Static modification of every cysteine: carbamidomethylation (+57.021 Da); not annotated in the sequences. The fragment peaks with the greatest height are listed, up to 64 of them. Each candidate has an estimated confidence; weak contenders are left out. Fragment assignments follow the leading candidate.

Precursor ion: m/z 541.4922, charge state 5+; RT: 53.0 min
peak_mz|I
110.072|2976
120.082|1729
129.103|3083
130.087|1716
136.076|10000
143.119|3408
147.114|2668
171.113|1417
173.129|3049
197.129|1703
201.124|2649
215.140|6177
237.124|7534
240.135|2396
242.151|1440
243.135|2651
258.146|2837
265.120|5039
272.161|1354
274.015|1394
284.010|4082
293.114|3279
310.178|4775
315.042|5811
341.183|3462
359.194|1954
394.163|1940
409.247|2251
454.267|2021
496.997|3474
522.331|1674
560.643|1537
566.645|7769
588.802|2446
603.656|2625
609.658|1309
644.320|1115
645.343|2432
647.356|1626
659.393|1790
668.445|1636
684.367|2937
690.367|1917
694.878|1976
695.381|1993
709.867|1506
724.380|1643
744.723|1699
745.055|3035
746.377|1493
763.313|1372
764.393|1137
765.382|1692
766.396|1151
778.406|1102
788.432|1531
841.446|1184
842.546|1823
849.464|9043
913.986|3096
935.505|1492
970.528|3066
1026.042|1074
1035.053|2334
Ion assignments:
mz,ion
147.114,y1 +K
310.178,y2 +Y
409.247,y3 +V
522.331,y4 +L
659.393,y5 +H
788.432,y6 +E
935.505,y7 +F
849.464,y14++
566.645,y14+++
913.986,y15++ +E
609.658,y15+++
970.528,y16++ +I
647.356,y16+++
1035.053,y17++ +E
690.367,y17+++
744.723,y18+++ +Y
778.406,y19+++ +T
201.124,b2 +IS
258.146,b3 +G
764.393,b7
129.103,y1-H2O
130.087,y1-NH3
1026.042,y17-H2O++
240.135,b3-H2O
454.267,b5-H2O
746.377,b7-H2O
173.129,a2
143.119,internal GL-CO
171.113,internal GL
197.129,internal LT-H2O
215.140,internal LT
237.124,internal TY-CO
243.135,internal EI
265.120,internal TY
272.161,internal GLT
293.114,internal YE
359.194,internal SGLT
394.163,internal TYE
110.072,H immonium
120.082,F immonium
136.076,Y immonium
745.055,y18+++ M+1
First choice: ISGLTYEIEPIRHSATFEHLVYK (prob. 99%)
Molecular formula: C125H191N31O36
Calculated monoisotopic mass: 2702.4068 Da
Share of listed intensity explained: 72%
Protein match: Disintegrin and metalloproteinase domain-containing protein 21 (ADAM21, Q9UKJ8)
Protein positions: 138-160
Species: Homo sapiens
Precursor neutral mass: 2702.425 Da

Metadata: The sample originates from Homo sapiens. The peptides come from proteins digested with trypsin. MS2 fragmentation method: HCD.